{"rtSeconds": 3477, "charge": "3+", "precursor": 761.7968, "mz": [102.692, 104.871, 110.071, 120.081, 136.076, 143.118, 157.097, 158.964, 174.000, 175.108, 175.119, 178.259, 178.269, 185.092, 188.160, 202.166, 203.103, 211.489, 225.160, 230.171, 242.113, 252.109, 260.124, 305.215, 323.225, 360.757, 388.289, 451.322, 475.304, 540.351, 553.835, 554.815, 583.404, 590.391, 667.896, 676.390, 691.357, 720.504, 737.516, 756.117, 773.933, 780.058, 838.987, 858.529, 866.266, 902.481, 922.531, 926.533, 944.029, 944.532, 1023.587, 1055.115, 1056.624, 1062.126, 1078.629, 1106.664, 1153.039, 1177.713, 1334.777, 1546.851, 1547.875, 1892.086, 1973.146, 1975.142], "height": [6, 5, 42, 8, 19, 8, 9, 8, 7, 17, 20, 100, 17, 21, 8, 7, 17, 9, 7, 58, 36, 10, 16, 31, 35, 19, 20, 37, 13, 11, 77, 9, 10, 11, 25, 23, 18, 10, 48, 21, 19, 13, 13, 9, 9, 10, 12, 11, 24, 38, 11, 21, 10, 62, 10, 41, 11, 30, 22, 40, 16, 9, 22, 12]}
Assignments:
- 451.322: y1+ +K[TMTpro]
- 720.504: y3+ +LR
- 360.757: y3++
- 1106.664: y6+ +AWE
- 553.835: y6++
- 1334.777: y8+ +ID
- 667.896: y8++
- 1546.851: y10+ +PD
- 773.933: y10++
- 737.516: b1+ +[TMTpro]-K[TMTpro]
- 475.304: b3++ +PD
- 1177.713: b5+ +ID
- 838.987: b9++
- 590.391: y2-NH3+
- 756.117: precursor-NH3+++
- 305.215: whole tag
Candidate: [TMTpro]-K[TMTpro]PDIDAWELRK[TMTpro] - very likely
Modified residues: a TMTpro tag on the N-terminus, a TMTpro tag on K1 and a TMTpro tag on K11 | Chemical formula: C86[13C]21H174N20[15N]6O27 | Matched intensity: 34% | Bond coverage: 6 of 10 | Neutral mass: 2282.369 Da | Peptide ends: one end was not made by the enzyme | Order not shown by the fragments: P2-D3, I4-D5, A6-E8

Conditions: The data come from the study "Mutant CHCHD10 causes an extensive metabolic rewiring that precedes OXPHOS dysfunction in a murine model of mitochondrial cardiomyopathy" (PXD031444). Taxon: Mus musculus. Conditions of this sample: material: heart. enzyme=trypsin. MS instrument: Orbitrap Fusion Lumos | fragmentation: HCD.